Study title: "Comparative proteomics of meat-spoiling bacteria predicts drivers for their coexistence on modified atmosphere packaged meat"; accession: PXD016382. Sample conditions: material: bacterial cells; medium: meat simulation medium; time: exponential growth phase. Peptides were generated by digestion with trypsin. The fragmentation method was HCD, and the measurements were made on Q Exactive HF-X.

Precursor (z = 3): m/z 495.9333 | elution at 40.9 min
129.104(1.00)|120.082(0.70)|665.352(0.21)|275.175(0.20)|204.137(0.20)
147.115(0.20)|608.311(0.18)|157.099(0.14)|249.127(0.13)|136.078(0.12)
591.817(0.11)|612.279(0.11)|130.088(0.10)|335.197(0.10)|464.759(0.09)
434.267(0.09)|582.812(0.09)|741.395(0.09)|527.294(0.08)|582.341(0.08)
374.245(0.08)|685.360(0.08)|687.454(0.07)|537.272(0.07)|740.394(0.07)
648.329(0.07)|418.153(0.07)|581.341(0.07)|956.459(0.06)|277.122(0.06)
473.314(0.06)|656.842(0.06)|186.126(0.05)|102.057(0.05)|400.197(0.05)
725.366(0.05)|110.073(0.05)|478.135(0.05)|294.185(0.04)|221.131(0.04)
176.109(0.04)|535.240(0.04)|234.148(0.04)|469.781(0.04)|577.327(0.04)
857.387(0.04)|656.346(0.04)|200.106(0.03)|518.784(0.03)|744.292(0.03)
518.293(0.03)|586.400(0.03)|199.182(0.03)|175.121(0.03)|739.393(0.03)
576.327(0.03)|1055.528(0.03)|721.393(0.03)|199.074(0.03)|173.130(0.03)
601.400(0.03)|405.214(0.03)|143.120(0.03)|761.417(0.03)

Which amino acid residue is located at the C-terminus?
Lysine [K].

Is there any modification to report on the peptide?
Negative.

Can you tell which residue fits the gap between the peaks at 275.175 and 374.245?
Gap 99.070: valine (V), residue mass 99.068.

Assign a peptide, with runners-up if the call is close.
GVFEDNHTIVVAGK, high, 99%

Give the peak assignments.
129.104 is a2; 120.082 is immonium F; 665.352 is y12²⁺; 275.175 is y3; 204.137 is y2; 147.115 is y1; 157.099 is b2; 249.127 is internal FE-CO; 591.817 is y11²⁺; 130.088 is y1-NH3; 582.812 is y11-H2O²⁺; 527.294 is y10²⁺; 374.245 is y4; 687.454 is y7; 277.122 is internal FE; 473.314 is y5; 656.842 is y12-NH3²⁺; 186.126 is y2-H2O; 102.057 is immonium E; 110.073 is immonium H; 469.781 is y9²⁺; 656.346 is y12-H2O²⁺; 518.784 is y10-NH3²⁺; 518.293 is y10-H2O²⁺; 586.400 is y6

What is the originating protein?
NAD(P)/FAD-dependent oxidoreductase (KII88_00245, A0AB35FW69, Leuconostoc gelidum), residues 114 to 127 (not unique: other genes encoding it, 2).

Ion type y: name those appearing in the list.
y1, y2, y3, y4, y5, y6, y7, y9, y10, y11 and y12.

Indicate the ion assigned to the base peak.
The m/z 129.104 peak is a2, meaning the first 2 residues (GV), charge 1+, minus CO.